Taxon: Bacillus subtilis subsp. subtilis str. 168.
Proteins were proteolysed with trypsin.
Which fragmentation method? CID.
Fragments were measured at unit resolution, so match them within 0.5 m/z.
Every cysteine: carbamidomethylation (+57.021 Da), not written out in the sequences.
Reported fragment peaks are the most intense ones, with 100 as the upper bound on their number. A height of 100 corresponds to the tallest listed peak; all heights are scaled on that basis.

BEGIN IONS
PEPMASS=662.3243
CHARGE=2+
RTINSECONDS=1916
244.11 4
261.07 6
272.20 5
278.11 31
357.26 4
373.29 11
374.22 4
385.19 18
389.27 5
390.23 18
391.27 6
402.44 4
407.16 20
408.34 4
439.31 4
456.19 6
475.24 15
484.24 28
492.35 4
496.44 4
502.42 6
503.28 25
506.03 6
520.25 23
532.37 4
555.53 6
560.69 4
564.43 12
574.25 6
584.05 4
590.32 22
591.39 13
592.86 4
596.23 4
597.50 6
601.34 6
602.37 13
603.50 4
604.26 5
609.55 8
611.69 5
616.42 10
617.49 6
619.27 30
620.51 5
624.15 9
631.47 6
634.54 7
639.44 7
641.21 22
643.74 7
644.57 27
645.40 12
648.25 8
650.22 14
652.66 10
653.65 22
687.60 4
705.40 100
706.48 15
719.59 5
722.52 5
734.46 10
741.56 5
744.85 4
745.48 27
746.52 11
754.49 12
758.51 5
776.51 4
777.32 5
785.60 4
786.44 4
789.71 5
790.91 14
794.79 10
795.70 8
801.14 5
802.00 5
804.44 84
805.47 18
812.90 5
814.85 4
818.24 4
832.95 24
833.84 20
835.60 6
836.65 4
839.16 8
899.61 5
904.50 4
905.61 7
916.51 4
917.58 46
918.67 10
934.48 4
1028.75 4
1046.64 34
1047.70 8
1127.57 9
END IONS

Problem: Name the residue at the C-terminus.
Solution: Lysine, written K.

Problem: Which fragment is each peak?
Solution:
- y3 +NEK, 390.23
- y4 +L, 503.28
- y5 +S, 590.32
- y6 +D, 705.40
- y7 +V, 804.44
- y8 +L, 917.58
- y9 +E, 1046.64
- b2 +YN, 278.11
- b3 +E, 407.16
- b4 +L, 520.25
- b5 +V, 619.27
- b6 +D, 734.46
- b8 +SL, 934.48
- b2-NH3, 261.07
- b5-H2O, 601.34
- b5-NH3, 602.37
- b8-H2O, 916.51
- a4, 492.35
- y3 iso1, 391.27
- b3 iso1, 408.34
- b5-NH3 iso1, 603.50
- y6 iso1, 706.48
- y7 iso1, 805.47
- y8 iso1, 918.67
- y9 iso1, 1047.70

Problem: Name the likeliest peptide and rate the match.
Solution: YNELVDSLNEK
Conf.: 99%

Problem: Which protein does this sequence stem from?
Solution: Flagellar hook-associated protein 2 (fliD, P39738), residues 285 to 295.

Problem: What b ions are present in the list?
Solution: b2, b3, b4, b5, b6 and b8.